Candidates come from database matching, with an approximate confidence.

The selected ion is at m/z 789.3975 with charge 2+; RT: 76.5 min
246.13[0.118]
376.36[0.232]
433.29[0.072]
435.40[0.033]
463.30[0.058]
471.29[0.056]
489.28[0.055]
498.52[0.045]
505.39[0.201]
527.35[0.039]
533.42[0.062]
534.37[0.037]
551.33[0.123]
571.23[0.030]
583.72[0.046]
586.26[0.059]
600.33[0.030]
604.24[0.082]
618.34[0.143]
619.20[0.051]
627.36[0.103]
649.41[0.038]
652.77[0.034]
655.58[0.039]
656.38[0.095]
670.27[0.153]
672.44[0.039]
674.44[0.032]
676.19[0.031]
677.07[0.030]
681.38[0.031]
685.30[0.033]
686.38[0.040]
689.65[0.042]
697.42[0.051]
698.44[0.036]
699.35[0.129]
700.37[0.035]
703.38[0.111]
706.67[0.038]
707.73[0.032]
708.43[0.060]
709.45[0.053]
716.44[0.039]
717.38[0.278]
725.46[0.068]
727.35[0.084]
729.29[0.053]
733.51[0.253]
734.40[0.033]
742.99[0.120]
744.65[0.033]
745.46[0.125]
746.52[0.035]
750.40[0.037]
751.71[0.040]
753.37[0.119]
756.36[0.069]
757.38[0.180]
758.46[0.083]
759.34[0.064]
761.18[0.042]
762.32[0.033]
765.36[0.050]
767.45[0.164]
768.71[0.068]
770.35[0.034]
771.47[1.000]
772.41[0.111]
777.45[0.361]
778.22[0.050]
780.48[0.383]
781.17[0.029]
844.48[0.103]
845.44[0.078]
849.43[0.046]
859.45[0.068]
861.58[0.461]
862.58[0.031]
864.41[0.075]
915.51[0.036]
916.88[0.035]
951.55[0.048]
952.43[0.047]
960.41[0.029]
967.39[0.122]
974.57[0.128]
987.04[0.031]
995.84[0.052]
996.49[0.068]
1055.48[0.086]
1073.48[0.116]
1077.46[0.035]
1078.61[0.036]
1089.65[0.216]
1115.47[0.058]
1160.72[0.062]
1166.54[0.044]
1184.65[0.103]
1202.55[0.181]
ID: GDTGSADIQDLEK[TMT6plex] - confident
Modified residues: a TMT 6/10/11-plex tag on K13; Elemental formula: C62[13C]4H109N16[15N]O27; Matched intensity: 41%; Protein: Signal recognition particle receptor subunit beta (Srprb, P47758); Species: Mus musculus
Fragment annotation: 246.13 [a(3)] | 376.36 [y(1)] | 471.29 [b(6)-H2O] | 489.28 [b(6)] | 505.39 [y(2)] | 586.26 [b(7)-H2O] | 604.24 [b(7)] | 618.34 [y(3)] | 619.20 [y(3) M+1] | 699.35 [b(8)-H2O] | 700.37 [b(8)-H2O M+1] | 703.38 [y(11)²⁺] | 716.44 [y(4)-NH3] | 717.38 [b(8)] | 733.51 [y(4)] | 734.40 [y(4) M+1] | 780.48 [parent-H2O²⁺] | 844.48 [y(5)-NH3] | 845.44 [b(9)] | 861.58 [y(5)] | 862.58 [y(5) M+1] | 960.41 [b(10)] | 974.57 [y(6)] | 1055.48 [b(11)-H2O] | 1073.48 [b(11)] | 1089.65 [y(7)] | 1160.72 [y(8)] | 1184.65 [b(12)-H2O] | 1202.55 [b(12)]

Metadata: The sample is from Mus musculus. Proteins were cut into peptides with trypsin. Fragmentation used: CID. Fragment m/z values are accurate only to about 0.5.